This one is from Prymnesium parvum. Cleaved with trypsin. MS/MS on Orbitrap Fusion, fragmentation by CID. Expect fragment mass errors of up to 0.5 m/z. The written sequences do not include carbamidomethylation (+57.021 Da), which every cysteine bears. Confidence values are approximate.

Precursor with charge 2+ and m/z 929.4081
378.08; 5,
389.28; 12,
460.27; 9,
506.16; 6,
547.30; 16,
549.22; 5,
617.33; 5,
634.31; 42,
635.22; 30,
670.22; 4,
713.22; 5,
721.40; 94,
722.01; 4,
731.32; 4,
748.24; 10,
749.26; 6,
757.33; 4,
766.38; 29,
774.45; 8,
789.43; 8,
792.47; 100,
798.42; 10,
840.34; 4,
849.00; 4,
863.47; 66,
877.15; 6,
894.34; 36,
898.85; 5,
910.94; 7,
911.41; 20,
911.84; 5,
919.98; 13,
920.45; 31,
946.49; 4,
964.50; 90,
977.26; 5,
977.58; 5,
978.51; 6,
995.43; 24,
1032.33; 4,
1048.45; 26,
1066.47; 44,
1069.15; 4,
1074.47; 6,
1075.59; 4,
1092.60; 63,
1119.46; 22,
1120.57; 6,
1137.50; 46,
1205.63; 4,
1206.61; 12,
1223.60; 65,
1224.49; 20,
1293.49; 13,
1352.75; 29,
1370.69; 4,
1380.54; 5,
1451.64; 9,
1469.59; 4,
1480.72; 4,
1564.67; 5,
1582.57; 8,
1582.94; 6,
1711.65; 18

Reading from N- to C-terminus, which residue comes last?
It is lysine (K).

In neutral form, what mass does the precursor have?
1856.802 Da. Working: subtract the proton mass 1.00728 from the m/z, then multiply by 2.

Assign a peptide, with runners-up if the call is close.
DFDQEMQTAASSSALEK
Est. probability: 0.99

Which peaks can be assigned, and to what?
- 378.08: b3
- 389.28: y3
- 460.27: y4
- 506.16: b4
- 547.30: y5
- 634.31: y6
- 635.22: b5
- 721.40: y7
- 748.24: b6-H2O
- 766.38: b6
- 774.45: y8-H2O
- 789.43: y15-H2O 2+
- 792.47: y8
- 798.42: y15 2+
- 863.47: y9
- 894.34: b7
- 920.45: precursor-H2O 2+
- 946.49: y10-H2O
- 964.50: y10
- 977.26: b8-H2O
- 978.51: b8-NH3
- 995.43: b8
- 1048.45: b9-H2O
- 1066.47: b9
- 1074.47: y11-H2O
- 1092.60: y11
- 1119.46: b10-H2O
- 1137.50: b10
- 1205.63: y12-H2O
- 1206.61: y12-NH3
- 1223.60: y12
- 1293.49: b12-H2O
- 1352.75: y13
- 1380.54: b13-H2O
- 1451.64: b14-H2O
- 1469.59: b14
- 1480.72: y14
- 1564.67: b15-H2O
- 1582.57: b15
- 1711.65: b16

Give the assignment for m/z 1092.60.
The m/z 1092.60 peak is y11, meaning the last 11 residues (QTAASSSALEK), charge 1+.

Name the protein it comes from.
Actin (AB1Y20_020685, A0AB34JY50), residues 268 to 284; it is shared, with other genes numbering 2.